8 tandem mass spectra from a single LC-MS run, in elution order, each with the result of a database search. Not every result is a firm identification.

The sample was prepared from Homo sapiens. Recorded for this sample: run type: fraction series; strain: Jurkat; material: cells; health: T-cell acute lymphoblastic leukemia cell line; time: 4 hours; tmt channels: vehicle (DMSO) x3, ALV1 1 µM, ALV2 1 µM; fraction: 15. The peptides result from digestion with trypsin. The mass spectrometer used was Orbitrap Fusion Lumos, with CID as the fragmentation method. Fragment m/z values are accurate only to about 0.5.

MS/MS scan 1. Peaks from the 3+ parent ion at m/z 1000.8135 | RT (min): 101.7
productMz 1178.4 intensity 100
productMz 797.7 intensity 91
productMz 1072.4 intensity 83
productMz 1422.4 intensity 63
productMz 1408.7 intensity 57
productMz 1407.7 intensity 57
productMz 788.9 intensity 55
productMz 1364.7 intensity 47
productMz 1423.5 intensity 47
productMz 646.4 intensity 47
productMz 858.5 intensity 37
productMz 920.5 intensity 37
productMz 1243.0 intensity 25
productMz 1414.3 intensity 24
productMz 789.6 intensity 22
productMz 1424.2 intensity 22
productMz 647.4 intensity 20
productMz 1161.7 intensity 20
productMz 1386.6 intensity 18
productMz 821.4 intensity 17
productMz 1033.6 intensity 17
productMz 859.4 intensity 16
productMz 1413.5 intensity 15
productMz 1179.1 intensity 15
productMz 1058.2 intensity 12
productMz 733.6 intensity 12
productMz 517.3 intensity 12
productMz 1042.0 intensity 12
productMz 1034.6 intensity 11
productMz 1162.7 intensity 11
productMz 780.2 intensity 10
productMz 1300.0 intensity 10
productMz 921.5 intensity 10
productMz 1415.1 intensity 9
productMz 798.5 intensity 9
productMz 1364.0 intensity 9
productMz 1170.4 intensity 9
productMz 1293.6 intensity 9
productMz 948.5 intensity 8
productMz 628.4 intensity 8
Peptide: (tmt)-NGN(-nh3)YC(cam)VLQMDQSYK(tmt)PDENEVR (35%); alternatively (tmt)-N(-nh3)GNYC(cam)VLQMDQSYK(tmt)PDENEVR (35%); alternatively none of these (30%)
What each peak is, assuming the first:
productMz 1178.4 intensity 100 label b16^2+
productMz 797.7 intensity 91 label y11^2+
productMz 1072.4 intensity 83 label b14^2+
productMz 1422.4 intensity 63 label none
productMz 1408.7 intensity 57 label b10 isotope
productMz 1407.7 intensity 57 label b10
productMz 788.9 intensity 55 label none
productMz 1364.7 intensity 47 label none
productMz 1423.5 intensity 47 label none
productMz 646.4 intensity 47 label y5
productMz 858.5 intensity 37 label y7
productMz 920.5 intensity 37 label b6 or y13^2+
productMz 1243.0 intensity 25 label none
productMz 1414.3 intensity 24 label none
productMz 789.6 intensity 22 label none
productMz 1424.2 intensity 22 label none
productMz 647.4 intensity 20 label y5 isotope
productMz 1161.7 intensity 20 label b8 or y17-H2O^2+
productMz 1386.6 intensity 18 label none
productMz 821.4 intensity 17 label b5
productMz 1033.6 intensity 17 label b7
productMz 859.4 intensity 16 label y7 isotope
productMz 1413.5 intensity 15 label b20^2+
productMz 1179.1 intensity 15 label none
productMz 1058.2 intensity 12 label none
productMz 733.6 intensity 12 label y10^2+
productMz 517.3 intensity 12 label y4
productMz 1042.0 intensity 12 label none
productMz 1034.6 intensity 11 label b7 isotope
productMz 1162.7 intensity 11 label none
productMz 780.2 intensity 10 label none
productMz 1300.0 intensity 10 label b18^2+
productMz 921.5 intensity 10 label none
productMz 1415.1 intensity 9 label none
productMz 798.5 intensity 9 label none
productMz 1364.0 intensity 9 label b19^2+
productMz 1170.4 intensity 9 label none
productMz 1293.6 intensity 9 label none
productMz 948.5 intensity 8 label none
productMz 628.4 intensity 8 label y5-H2O

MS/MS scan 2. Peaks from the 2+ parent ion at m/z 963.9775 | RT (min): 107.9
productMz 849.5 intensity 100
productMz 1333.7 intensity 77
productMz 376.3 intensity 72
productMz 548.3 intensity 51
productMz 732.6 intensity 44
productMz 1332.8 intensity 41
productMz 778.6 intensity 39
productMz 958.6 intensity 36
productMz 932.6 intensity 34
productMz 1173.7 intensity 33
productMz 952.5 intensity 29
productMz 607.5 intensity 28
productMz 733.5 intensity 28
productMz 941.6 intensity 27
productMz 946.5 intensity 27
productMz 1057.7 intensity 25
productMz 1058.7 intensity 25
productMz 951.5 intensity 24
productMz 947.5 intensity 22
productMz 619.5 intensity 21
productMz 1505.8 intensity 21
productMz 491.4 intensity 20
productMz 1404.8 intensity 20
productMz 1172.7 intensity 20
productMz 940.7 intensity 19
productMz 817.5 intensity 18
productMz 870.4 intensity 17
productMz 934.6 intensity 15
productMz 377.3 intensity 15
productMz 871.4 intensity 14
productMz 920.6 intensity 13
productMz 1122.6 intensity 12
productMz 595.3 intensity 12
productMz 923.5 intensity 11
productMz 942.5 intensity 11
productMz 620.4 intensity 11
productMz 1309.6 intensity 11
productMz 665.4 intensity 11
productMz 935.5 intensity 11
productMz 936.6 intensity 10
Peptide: FFQTAC(cam)DVPELQDK(tmt) (99%)
PTMs: carbamidomethylation on C6 and a TMT 6/10/11-plex tag on K14
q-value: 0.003
What each peak is:
productMz 849.5 intensity 100 label none
productMz 1333.7 intensity 77 label none
productMz 376.3 intensity 72 label y1
productMz 548.3 intensity 51 label none
productMz 732.6 intensity 44 label y4
productMz 1332.8 intensity 41 label y9
productMz 778.6 intensity 39 label none
productMz 958.6 intensity 36 label y6
productMz 932.6 intensity 34 label none
productMz 1173.7 intensity 33 label none
productMz 952.5 intensity 29 label b8-NH3
productMz 607.5 intensity 28 label none
productMz 733.5 intensity 28 label none
productMz 941.6 intensity 27 label y6-NH3
productMz 946.5 intensity 27 label none
productMz 1057.7 intensity 25 label y7
productMz 1058.7 intensity 25 label none
productMz 951.5 intensity 24 label b8-H2O
productMz 947.5 intensity 22 label none
productMz 619.5 intensity 21 label y3
productMz 1505.8 intensity 21 label none
productMz 491.4 intensity 20 label y2
productMz 1404.8 intensity 20 label none
productMz 1172.7 intensity 20 label y8
productMz 940.7 intensity 19 label y6-H2O
productMz 817.5 intensity 18 label none
productMz 870.4 intensity 17 label b7
productMz 934.6 intensity 15 label none
productMz 377.3 intensity 15 label y1 isotope
productMz 871.4 intensity 14 label none
productMz 920.6 intensity 13 label none
productMz 1122.6 intensity 12 label none
productMz 595.3 intensity 12 label b5
productMz 923.5 intensity 11 label none
productMz 942.5 intensity 11 label y6-NH3 isotope
productMz 620.4 intensity 11 label y3 isotope
productMz 1309.6 intensity 11 label none
productMz 665.4 intensity 11 label none
productMz 935.5 intensity 11 label none
productMz 936.6 intensity 10 label none

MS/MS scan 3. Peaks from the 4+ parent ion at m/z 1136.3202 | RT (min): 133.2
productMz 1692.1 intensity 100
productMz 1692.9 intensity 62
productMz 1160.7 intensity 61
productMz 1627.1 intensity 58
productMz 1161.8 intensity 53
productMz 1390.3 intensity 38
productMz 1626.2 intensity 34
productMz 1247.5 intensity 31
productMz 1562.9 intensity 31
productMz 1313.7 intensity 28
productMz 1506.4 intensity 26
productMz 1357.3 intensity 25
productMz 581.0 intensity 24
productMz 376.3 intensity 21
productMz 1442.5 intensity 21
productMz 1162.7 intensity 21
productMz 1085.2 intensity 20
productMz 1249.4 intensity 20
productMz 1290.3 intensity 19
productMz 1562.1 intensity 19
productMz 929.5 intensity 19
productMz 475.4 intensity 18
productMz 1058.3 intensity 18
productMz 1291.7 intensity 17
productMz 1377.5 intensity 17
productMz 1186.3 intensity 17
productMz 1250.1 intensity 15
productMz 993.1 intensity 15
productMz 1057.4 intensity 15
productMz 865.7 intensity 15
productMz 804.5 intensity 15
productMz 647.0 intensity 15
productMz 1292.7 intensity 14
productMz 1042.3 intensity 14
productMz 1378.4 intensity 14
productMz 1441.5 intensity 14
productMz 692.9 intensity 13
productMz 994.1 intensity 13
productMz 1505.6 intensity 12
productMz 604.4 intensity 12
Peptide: (tmt)-TQ(deam)HEEFVTSLAQQQQQQQQQQQQLQMPQMEAEVK(tmt) (20%); alternatively (tmt)-TQHEEFVTSLAQQ(deam)QQQQQQQQQQLQMPQMEAEVK(tmt) (15%); alternatively (tmt)-TQHEEFVTSLAQ(deam)QQQQQQQQQQQLQMPQMEAEVK(tmt) (15%); alternatively (tmt)-TQHEEFVTSLAQQQQQQQQQQQQLQMPQMEAEVK(tmt) as its M+1 isotope (10%); alternatively none of these (40%)
What each peak is, assuming the first:
productMz 1692.1 intensity 100 label b26^2+
productMz 1692.9 intensity 62 label none
productMz 1160.7 intensity 61 label y8
productMz 1627.1 intensity 58 label none
productMz 1161.8 intensity 53 label y8 isotope
productMz 1390.3 intensity 38 label none
productMz 1626.2 intensity 34 label b25^2+
productMz 1247.5 intensity 31 label none
productMz 1562.9 intensity 31 label none
productMz 1313.7 intensity 28 label b20^2+
productMz 1506.4 intensity 26 label none
productMz 1357.3 intensity 25 label none
productMz 581.0 intensity 24 label y8^2+
productMz 376.3 intensity 21 label y1
productMz 1442.5 intensity 21 label none
productMz 1162.7 intensity 21 label none
productMz 1085.2 intensity 20 label none
productMz 1249.4 intensity 20 label none
productMz 1290.3 intensity 19 label none
productMz 1562.1 intensity 19 label y24-H2O^2+ or b24^2+
productMz 929.5 intensity 19 label b14^2+
productMz 475.4 intensity 18 label y2
productMz 1058.3 intensity 18 label none
productMz 1291.7 intensity 17 label y9
productMz 1377.5 intensity 17 label b21^2+
productMz 1186.3 intensity 17 label none
productMz 1250.1 intensity 15 label b19^2+
productMz 993.1 intensity 15 label none
productMz 1057.4 intensity 15 label none
productMz 865.7 intensity 15 label b13^2+
productMz 804.5 intensity 15 label y5
productMz 647.0 intensity 15 label none
productMz 1292.7 intensity 14 label y9 isotope
productMz 1042.3 intensity 14 label none
productMz 1378.4 intensity 14 label none
productMz 1441.5 intensity 14 label none
productMz 692.9 intensity 13 label none
productMz 994.1 intensity 13 label none
productMz 1505.6 intensity 12 label b23^2+
productMz 604.4 intensity 12 label y3

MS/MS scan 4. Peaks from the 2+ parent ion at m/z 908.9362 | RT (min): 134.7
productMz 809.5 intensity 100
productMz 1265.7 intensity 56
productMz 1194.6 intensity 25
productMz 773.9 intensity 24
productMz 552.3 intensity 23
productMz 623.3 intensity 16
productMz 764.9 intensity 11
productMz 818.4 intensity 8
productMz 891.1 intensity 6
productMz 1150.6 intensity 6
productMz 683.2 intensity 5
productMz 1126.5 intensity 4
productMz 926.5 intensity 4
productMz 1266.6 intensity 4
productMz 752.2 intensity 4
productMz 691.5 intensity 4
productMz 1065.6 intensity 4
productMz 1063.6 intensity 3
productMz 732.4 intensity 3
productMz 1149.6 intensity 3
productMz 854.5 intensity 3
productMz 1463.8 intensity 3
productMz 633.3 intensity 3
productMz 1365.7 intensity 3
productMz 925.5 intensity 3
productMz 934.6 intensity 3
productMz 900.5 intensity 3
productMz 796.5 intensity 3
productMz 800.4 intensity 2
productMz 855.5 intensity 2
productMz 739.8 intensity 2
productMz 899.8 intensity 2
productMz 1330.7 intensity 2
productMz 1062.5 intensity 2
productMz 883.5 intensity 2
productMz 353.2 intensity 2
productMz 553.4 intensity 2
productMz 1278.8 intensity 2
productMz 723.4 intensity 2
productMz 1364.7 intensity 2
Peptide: (tmt)-SAVGFNEMEAPTTAY (99%)
PTMs: a TMT 6/10/11-plex tag on the N-terminus
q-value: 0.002
Termini: one end was not made by the enzyme
What each peak is:
productMz 809.5 intensity 100 label none
productMz 1265.7 intensity 56 label b10
productMz 1194.6 intensity 25 label b9
productMz 773.9 intensity 24 label none
productMz 552.3 intensity 23 label y5
productMz 623.3 intensity 16 label y6
productMz 764.9 intensity 11 label none
productMz 818.4 intensity 8 label none
productMz 891.1 intensity 6 label none
productMz 1150.6 intensity 6 label none
productMz 683.2 intensity 5 label none
productMz 1126.5 intensity 4 label y10
productMz 926.5 intensity 4 label none
productMz 1266.6 intensity 4 label b10 isotope
productMz 752.2 intensity 4 label none
productMz 691.5 intensity 4 label b5
productMz 1065.6 intensity 4 label b8
productMz 1063.6 intensity 3 label none
productMz 732.4 intensity 3 label none
productMz 1149.6 intensity 3 label none
productMz 854.5 intensity 3 label none
productMz 1463.8 intensity 3 label b12
productMz 633.3 intensity 3 label none
productMz 1365.7 intensity 3 label none
productMz 925.5 intensity 3 label none
productMz 934.6 intensity 3 label b7
productMz 900.5 intensity 3 label none
productMz 796.5 intensity 3 label none
productMz 800.4 intensity 2 label none
productMz 855.5 intensity 2 label none
productMz 739.8 intensity 2 label none
productMz 899.8 intensity 2 label none
productMz 1330.7 intensity 2 label y12
productMz 1062.5 intensity 2 label none
productMz 883.5 intensity 2 label y8
productMz 353.2 intensity 2 label none
productMz 553.4 intensity 2 label y5 isotope
productMz 1278.8 intensity 2 label none
productMz 723.4 intensity 2 label none
productMz 1364.7 intensity 2 label none

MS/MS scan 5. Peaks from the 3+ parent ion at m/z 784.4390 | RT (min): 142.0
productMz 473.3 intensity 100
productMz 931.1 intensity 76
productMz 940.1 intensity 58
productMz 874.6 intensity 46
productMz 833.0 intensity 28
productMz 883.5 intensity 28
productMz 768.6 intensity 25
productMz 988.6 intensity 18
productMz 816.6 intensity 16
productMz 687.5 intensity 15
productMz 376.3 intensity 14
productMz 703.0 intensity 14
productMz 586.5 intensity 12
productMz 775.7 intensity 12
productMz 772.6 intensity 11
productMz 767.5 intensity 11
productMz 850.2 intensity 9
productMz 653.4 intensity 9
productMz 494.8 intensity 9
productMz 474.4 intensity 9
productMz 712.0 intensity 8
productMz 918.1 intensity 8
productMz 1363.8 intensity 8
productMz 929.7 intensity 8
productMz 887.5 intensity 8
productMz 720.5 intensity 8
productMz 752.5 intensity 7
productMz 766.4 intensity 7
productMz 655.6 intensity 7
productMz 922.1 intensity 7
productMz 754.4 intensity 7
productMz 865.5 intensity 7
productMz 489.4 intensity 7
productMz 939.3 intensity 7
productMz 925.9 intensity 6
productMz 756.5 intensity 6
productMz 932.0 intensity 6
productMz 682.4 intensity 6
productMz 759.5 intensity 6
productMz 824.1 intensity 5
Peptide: (tmt)-LD(-h2o)NVPHTPSSYIETLPK(tmt) (85%); alternatively none of these (15%)
PTMs: a TMT 6/10/11-plex tag on the N-terminus, dehydration on D2 and a TMT 6/10/11-plex tag on K17
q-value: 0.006
What each peak is:
productMz 473.3 intensity 100 label y2
productMz 931.1 intensity 76 label b15-H2O^2+
productMz 940.1 intensity 58 label b15^2+
productMz 874.6 intensity 46 label b14-H2O^2+
productMz 833.0 intensity 28 label b13^2+
productMz 883.5 intensity 28 label b14^2+
productMz 768.6 intensity 25 label b12^2+
productMz 988.6 intensity 18 label b7 or b16^2+
productMz 816.6 intensity 16 label y5
productMz 687.5 intensity 15 label y4
productMz 376.3 intensity 14 label y1
productMz 703.0 intensity 14 label b11-H2O^2+
productMz 586.5 intensity 12 label y3
productMz 775.7 intensity 12 label none
productMz 772.6 intensity 11 label none
productMz 767.5 intensity 11 label none
productMz 850.2 intensity 9 label y13^2+
productMz 653.4 intensity 9 label b4
productMz 494.8 intensity 9 label b7^2+
productMz 474.4 intensity 9 label y2 isotope
productMz 712.0 intensity 8 label b11^2+
productMz 918.1 intensity 8 label none
productMz 1363.8 intensity 8 label y10
productMz 929.7 intensity 8 label y6
productMz 887.5 intensity 8 label b6
productMz 720.5 intensity 8 label none
productMz 752.5 intensity 7 label none
productMz 766.4 intensity 7 label none
productMz 655.6 intensity 7 label none
productMz 922.1 intensity 7 label none
productMz 754.4 intensity 7 label none
productMz 865.5 intensity 7 label none
productMz 489.4 intensity 7 label none
productMz 939.3 intensity 7 label none
productMz 925.9 intensity 6 label none
productMz 756.5 intensity 6 label none
productMz 932.0 intensity 6 label none
productMz 682.4 intensity 6 label y10^2+
productMz 759.5 intensity 6 label b12-H2O^2+
productMz 824.1 intensity 5 label b13-H2O^2+

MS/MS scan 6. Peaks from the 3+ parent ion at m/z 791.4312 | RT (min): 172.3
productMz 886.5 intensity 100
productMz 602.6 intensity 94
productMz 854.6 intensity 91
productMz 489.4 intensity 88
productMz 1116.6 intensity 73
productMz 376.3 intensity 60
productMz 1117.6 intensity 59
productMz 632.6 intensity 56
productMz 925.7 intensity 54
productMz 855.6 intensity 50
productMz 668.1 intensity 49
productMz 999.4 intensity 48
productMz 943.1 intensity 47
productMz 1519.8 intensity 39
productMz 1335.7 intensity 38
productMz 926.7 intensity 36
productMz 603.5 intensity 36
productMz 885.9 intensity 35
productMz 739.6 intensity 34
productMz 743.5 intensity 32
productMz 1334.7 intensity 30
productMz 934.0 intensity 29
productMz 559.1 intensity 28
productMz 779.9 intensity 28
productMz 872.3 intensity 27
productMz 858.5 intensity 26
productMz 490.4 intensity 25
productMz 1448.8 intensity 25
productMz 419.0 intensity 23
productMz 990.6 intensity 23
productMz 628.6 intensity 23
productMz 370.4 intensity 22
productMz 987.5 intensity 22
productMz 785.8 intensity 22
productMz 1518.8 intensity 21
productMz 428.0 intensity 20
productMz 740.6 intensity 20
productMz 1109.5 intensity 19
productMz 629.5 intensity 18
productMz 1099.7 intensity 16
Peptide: (tmt)-DGLLDDEEFALAN(deam)HLIK(tmt) (95%)
PTMs: a TMT 6/10/11-plex tag on the N-terminus, deamidation on N13 and a TMT 6/10/11-plex tag on K17
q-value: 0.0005
What each peak is:
productMz 886.5 intensity 100 label none
productMz 602.6 intensity 94 label y3
productMz 854.6 intensity 91 label y5
productMz 489.4 intensity 88 label y2
productMz 1116.6 intensity 73 label b8
productMz 376.3 intensity 60 label y1
productMz 1117.6 intensity 59 label b8 isotope
productMz 632.6 intensity 56 label b9^2+
productMz 925.7 intensity 54 label y6
productMz 855.6 intensity 50 label y5 isotope
productMz 668.1 intensity 49 label b10^2+
productMz 999.4 intensity 48 label b16^2+
productMz 943.1 intensity 47 label none
productMz 1519.8 intensity 39 label none
productMz 1335.7 intensity 38 label none
productMz 926.7 intensity 36 label y6 isotope
productMz 603.5 intensity 36 label y3 isotope
productMz 885.9 intensity 35 label b14^2+
productMz 739.6 intensity 34 label y4
productMz 743.5 intensity 32 label b5
productMz 1334.7 intensity 30 label b10
productMz 934.0 intensity 29 label none
productMz 559.1 intensity 28 label b8^2+
productMz 779.9 intensity 28 label none
productMz 872.3 intensity 27 label none
productMz 858.5 intensity 26 label b6
productMz 490.4 intensity 25 label y2 isotope
productMz 1448.8 intensity 25 label none
productMz 419.0 intensity 23 label none
productMz 990.6 intensity 23 label none
productMz 628.6 intensity 23 label b4
productMz 370.4 intensity 22 label y4^2+
productMz 987.5 intensity 22 label b7
productMz 785.8 intensity 22 label precursor-H2O^3+
productMz 1518.8 intensity 21 label b12
productMz 428.0 intensity 20 label y5^2+
productMz 740.6 intensity 20 label y4 isotope
productMz 1109.5 intensity 19 label none
productMz 629.5 intensity 18 label none
productMz 1099.7 intensity 16 label none

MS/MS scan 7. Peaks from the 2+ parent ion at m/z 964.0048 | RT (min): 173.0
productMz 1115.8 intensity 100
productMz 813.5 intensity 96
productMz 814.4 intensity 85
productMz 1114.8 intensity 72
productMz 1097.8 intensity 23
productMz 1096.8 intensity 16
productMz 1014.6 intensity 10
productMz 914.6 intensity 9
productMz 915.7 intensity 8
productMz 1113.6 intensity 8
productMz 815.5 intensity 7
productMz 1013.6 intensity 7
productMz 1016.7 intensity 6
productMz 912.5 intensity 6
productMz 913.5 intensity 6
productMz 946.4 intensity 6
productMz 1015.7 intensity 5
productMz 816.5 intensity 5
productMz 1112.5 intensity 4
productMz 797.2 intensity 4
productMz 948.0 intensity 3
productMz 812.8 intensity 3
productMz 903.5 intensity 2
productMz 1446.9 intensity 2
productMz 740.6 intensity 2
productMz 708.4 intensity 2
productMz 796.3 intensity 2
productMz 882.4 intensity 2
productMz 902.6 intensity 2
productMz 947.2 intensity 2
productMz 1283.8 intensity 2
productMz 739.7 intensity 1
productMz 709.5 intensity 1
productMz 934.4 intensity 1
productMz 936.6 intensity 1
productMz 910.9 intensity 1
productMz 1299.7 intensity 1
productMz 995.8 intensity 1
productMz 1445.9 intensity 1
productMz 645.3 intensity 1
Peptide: (tmt)-TVTNAVVTVPAYFNDS (90%)
PTMs: a TMT 6/10/11-plex tag on the N-terminus
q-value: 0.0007
Termini: one end was not made by the enzyme
What each peak is:
productMz 1115.8 intensity 100 label none
productMz 813.5 intensity 96 label y7
productMz 814.4 intensity 85 label none
productMz 1114.8 intensity 72 label b9
productMz 1097.8 intensity 23 label b9-NH3
productMz 1096.8 intensity 16 label b9-H2O
productMz 1014.6 intensity 10 label none
productMz 914.6 intensity 9 label b7
productMz 915.7 intensity 8 label none
productMz 1113.6 intensity 8 label none
productMz 815.5 intensity 7 label b6
productMz 1013.6 intensity 7 label y9
productMz 1016.7 intensity 6 label none
productMz 912.5 intensity 6 label y8
productMz 913.5 intensity 6 label none
productMz 946.4 intensity 6 label none
productMz 1015.7 intensity 5 label b8
productMz 816.5 intensity 5 label b6 isotope
productMz 1112.5 intensity 4 label y10
productMz 797.2 intensity 4 label none
productMz 948.0 intensity 3 label none
productMz 812.8 intensity 3 label none
productMz 903.5 intensity 2 label none
productMz 1446.9 intensity 2 label none
productMz 740.6 intensity 2 label none
productMz 708.4 intensity 2 label none
productMz 796.3 intensity 2 label none
productMz 882.4 intensity 2 label none
productMz 902.6 intensity 2 label none
productMz 947.2 intensity 2 label none
productMz 1283.8 intensity 2 label none
productMz 739.7 intensity 1 label none
productMz 709.5 intensity 1 label none
productMz 934.4 intensity 1 label none
productMz 936.6 intensity 1 label none
productMz 910.9 intensity 1 label none
productMz 1299.7 intensity 1 label none
productMz 995.8 intensity 1 label none
productMz 1445.9 intensity 1 label b12
productMz 645.3 intensity 1 label y5

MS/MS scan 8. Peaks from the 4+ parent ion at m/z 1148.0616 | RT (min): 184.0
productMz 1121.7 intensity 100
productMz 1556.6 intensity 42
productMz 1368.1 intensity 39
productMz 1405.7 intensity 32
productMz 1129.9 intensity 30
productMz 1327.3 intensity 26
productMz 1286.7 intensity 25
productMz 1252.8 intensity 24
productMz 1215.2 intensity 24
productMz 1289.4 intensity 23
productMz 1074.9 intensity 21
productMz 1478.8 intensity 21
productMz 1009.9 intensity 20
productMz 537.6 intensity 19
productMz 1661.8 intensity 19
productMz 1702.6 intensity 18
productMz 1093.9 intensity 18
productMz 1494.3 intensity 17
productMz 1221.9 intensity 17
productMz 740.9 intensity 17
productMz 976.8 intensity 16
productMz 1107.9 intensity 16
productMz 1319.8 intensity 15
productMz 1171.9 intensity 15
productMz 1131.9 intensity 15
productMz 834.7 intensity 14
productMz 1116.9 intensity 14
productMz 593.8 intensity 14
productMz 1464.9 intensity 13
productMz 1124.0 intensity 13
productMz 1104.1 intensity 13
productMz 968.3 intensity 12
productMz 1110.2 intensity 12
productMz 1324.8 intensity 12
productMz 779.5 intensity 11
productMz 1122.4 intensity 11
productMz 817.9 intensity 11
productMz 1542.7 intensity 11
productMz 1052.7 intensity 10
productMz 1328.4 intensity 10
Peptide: (tmt)-RFEIINAIYEPTEEEC(cam)EW(diox)K(tmt)PDEEDEISEELK(tmt) (35%); alternatively none of these (65%)
What each peak is:
productMz 1121.7 intensity 100 label none
productMz 1556.6 intensity 42 label y21^2+
productMz 1368.1 intensity 39 label none
productMz 1405.7 intensity 32 label b30^3+
productMz 1129.9 intensity 30 label none
productMz 1327.3 intensity 26 label none
productMz 1286.7 intensity 25 label none
productMz 1252.8 intensity 24 label b26^3+
productMz 1215.2 intensity 24 label b25^3+
productMz 1289.4 intensity 23 label none
productMz 1074.9 intensity 21 label none
productMz 1478.8 intensity 21 label b10
productMz 1009.9 intensity 20 label none
productMz 537.6 intensity 19 label b7^2+
productMz 1661.8 intensity 19 label y12
productMz 1702.6 intensity 18 label y23^2+
productMz 1093.9 intensity 18 label none
productMz 1494.3 intensity 17 label none
productMz 1221.9 intensity 17 label none
productMz 740.9 intensity 17 label none
productMz 976.8 intensity 16 label b19^3+
productMz 1107.9 intensity 16 label none
productMz 1319.8 intensity 15 label none
productMz 1171.9 intensity 15 label none
productMz 1131.9 intensity 15 label none
productMz 834.7 intensity 14 label y5
productMz 1116.9 intensity 14 label none
productMz 593.8 intensity 14 label b8^2+
productMz 1464.9 intensity 13 label b19^2+
productMz 1124.0 intensity 13 label none
productMz 1104.1 intensity 13 label none
productMz 968.3 intensity 12 label b14^2+
productMz 1110.2 intensity 12 label none
productMz 1324.8 intensity 12 label b28^3+
productMz 779.5 intensity 11 label none
productMz 1122.4 intensity 11 label none
productMz 817.9 intensity 11 label none
productMz 1542.7 intensity 11 label none
productMz 1052.7 intensity 10 label none
productMz 1328.4 intensity 10 label none